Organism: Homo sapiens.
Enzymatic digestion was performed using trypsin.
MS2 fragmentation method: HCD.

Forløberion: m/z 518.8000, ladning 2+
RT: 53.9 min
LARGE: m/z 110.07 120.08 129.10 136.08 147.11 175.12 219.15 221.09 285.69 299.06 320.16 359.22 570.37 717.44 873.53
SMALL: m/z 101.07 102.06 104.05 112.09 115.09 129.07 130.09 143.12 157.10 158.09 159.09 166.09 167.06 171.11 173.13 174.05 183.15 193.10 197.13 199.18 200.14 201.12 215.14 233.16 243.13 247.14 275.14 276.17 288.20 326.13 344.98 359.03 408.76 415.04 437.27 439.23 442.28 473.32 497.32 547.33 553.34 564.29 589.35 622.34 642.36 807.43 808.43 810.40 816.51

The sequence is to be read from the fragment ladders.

Taking the precursor at m/z 518.8000 with its charge of 2+, we get a neutral mass of 1035.585 Da.

y ladder, starting at 19.018 for water plus a proton, read from the C-terminus:
y1 147.11: +128.09 = K
y(n) 473.32: +326.21 = a gap (residues unknown)
y(n) 570.37: +97.05 = P
y(n) 717.44: +147.07 = F
y(n) 816.51: +99.07 = V
y(n) 873.53: +57.02 = G
The whole peptide (MH+) lies 163.06 above the last y ion, matching Y

Stepping through the b ions from the N-terminus, beginning from a proton (1.007):
b2 221.09: +220.08 = perhaps G + Y (order unknown)
b3 320.16: +99.07 = V

These steps get as far as YGVFP[gap 326.21]K, leaving the gaps open.

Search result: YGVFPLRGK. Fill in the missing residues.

326.21: LRG, 326.207 by calculation
The peptide's calculated mass is 1035.587 Da.

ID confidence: confident
Ion assignments: imm R-NH3 (112.09), imm F (120.08), y1-H2O (129.10), y1-NH3 (130.09), imm Y (136.08), y1 (147.11), int(GV) (157.10), a2 (193.10), int(VF-CO) (219.15), b2 (221.09), int(VF) (247.14), y5++ (285.69), b3 (320.16), y6++ (359.22), y7++ (408.76), y8++ (437.27), y4 (473.32), y5-NH3 (553.34), y5 (570.37), y6 (717.44), y7 (816.51), y8 (873.53)